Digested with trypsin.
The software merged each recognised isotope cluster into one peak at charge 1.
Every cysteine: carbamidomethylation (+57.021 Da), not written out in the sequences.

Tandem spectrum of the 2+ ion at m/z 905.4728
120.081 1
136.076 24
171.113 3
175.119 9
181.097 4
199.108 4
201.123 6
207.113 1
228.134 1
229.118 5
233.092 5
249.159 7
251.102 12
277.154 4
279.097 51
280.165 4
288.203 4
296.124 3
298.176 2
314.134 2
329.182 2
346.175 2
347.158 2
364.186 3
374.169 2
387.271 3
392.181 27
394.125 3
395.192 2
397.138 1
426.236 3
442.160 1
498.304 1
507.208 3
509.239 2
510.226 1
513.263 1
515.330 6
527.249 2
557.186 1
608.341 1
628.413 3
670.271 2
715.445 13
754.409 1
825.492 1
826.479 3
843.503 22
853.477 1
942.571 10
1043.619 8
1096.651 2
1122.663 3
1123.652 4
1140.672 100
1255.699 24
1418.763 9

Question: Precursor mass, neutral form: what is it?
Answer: By the relation M = (m/z − 1.00728) × 2, M is 1808.931 Da.

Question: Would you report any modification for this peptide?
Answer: No, none.

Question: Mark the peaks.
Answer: 175.119 (y1) | 288.203 (y2) | 387.271 (y3) | 515.330 (y4) | 628.413 (y5) | 715.445 (y6) | 843.503 (y7) | 942.571 (y8) | 1043.619 (y9) | 1140.672 (y10) | 1255.699 (y11) | 1418.763 (y12) | 279.097 (b2) | 392.181 (b3) | 670.271 (b5) | 498.304 (y4-17) | 825.492 (y7-18) | 826.479 (y7-17) | 1122.663 (y10-18) | 1123.652 (y10-17) | 374.169 (b3-18) | 251.102 (a2) | 364.186 (a3) | 171.113 (int(PT-28)) | 181.097 (int(PT-18)) | 199.108 (int(PT)) | 201.123 (int(TV)) | 228.134 (int(VQ)) | 229.118 (int(DL)) | 249.159 (int(LY-28)) | 277.154 (int(LY)) | 280.165 (int(PTV-18)) | 296.124 (int(DPT-18)) | 298.176 (int(PTV)) | 314.134 (int(DPT)) | 329.182 (int(TVQ)) | 426.236 (int(PTVQ)) | 507.208 (int(DLYD)) | 513.263 (int(PTVQS)) | 136.076 (imm(Y))

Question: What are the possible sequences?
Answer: {"YDLYDPTVQSIQVLR": 0.99}